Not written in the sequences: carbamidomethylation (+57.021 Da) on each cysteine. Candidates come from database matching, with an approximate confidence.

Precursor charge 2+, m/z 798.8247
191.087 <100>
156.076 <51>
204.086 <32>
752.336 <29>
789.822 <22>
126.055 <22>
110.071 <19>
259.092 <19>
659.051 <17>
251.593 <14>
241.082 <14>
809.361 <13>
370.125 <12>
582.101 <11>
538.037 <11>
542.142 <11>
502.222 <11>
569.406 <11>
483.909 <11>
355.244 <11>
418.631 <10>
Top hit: EEEEAEAGHGHGHAH, highly likely, 90%
Modifications: none
Error: -0.0 ppm
Matched intensity: 40%
Bonds covered: 4 of 14
Source protein: Chaperonin GroEL (groL2, A0ABY3Z609)
Order not fixed by the main ion series: E3-A7, H9-A14
Fragment matches: y1 +H (156.076), y7 (752.336), y8 +G (809.361), b2 +EE (259.092), b2-H2O (241.082), b3-H2O (370.125), precursor-H2O++ (789.822), immonium H (110.071)

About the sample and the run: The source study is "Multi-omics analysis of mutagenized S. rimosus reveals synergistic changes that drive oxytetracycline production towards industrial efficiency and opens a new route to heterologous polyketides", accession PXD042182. Biological source: Streptomyces rimosus subsp. rimosus. Conditions of this sample: material: cells. For digestion, trypsin was used. Measured on Q Exactive HF. Fragment m/z values are singly charged equivalents where a charge could be assigned, and as recorded otherwise.